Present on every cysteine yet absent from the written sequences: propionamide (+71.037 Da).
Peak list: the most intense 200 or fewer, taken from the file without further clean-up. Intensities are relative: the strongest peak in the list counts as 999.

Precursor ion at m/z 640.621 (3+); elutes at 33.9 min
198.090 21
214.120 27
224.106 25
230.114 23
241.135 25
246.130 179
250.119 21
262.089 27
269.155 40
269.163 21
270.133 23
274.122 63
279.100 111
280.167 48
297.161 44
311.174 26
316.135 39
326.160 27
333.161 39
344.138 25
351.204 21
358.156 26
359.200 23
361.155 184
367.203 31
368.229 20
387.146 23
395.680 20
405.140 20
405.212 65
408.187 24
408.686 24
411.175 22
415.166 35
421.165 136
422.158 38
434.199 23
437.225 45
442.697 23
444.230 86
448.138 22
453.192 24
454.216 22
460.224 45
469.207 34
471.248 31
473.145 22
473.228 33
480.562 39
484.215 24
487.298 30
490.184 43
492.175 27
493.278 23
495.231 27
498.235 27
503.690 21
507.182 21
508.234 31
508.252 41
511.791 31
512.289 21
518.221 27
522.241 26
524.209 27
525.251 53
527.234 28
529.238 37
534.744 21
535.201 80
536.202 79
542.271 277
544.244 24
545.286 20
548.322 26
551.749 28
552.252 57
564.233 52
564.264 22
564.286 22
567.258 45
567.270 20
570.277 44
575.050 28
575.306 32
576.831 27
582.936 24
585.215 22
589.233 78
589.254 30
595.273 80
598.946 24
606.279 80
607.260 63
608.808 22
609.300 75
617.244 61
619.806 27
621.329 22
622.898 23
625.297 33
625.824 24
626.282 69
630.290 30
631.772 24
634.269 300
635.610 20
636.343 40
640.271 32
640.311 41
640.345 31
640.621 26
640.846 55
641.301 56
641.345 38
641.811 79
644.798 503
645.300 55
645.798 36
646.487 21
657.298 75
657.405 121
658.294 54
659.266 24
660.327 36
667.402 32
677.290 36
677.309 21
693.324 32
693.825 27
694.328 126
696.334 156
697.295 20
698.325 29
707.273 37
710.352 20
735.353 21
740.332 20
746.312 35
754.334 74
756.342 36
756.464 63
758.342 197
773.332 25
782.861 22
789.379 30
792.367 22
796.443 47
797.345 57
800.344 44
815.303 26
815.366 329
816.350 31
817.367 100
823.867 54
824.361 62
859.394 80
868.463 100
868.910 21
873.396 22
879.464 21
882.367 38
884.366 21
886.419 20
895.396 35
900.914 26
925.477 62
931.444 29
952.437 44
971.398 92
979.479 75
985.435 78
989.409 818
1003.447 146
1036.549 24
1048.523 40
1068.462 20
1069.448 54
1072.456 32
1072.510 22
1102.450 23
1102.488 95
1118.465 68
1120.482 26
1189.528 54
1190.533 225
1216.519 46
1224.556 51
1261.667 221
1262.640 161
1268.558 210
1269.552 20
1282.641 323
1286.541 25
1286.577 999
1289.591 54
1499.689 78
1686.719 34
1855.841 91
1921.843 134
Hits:
  CVM[Oxidation]NVPSLCGTDHTER - near certain, 99%
Modified residues: oxidation on M3
Monoisotopic mass: 1918.8336 Da
Backbone bonds with an ion: 13 of 15
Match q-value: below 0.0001
Species: Homo sapiens
Assignments:
214.12 → NV internal
246.13 → a2+
274.12 → b2+
311.17 → NVP internal
361.16 → VM[Oxidation]N internal
405.21 → y3+
408.19 → y7++
408.69 → y7++ isotope
460.22 → VM[Oxidation]NV internal
535.20 → b4+
542.27 → y4+
551.75 → y9++
595.27 → y10++
606.28 → a5+
617.24 → b5-NH3+
630.29 → PSLCGT internal
634.27 → b5+
640.62 → precursor+++
657.30 → y5+
693.32 → y12++
693.83 → y12++ isotope
740.33 → y6-H2O+
758.34 → y6+
797.35 → y7-H2O+
800.34 → b7-H2O+
815.37 → y7+
823.87 → y14++
873.40 → y15++
931.44 → b8+
971.40 → y8-H2O+
989.41 → y8+
1102.49 → y9+
1189.53 → y10+
1268.56 → y11-H2O+
1269.55 → y11-H2O+ isotope
1286.58 → y11+
1499.69 → y13+

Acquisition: Organism: Homo sapiens. Experimental condition: material: cerebral cortex; clinical group: Alzheimer disease; extract: sarkosyl-insoluble fraction. Peptides were produced with trypsin as the protease. MS/MS acquired on timsTOF Pro.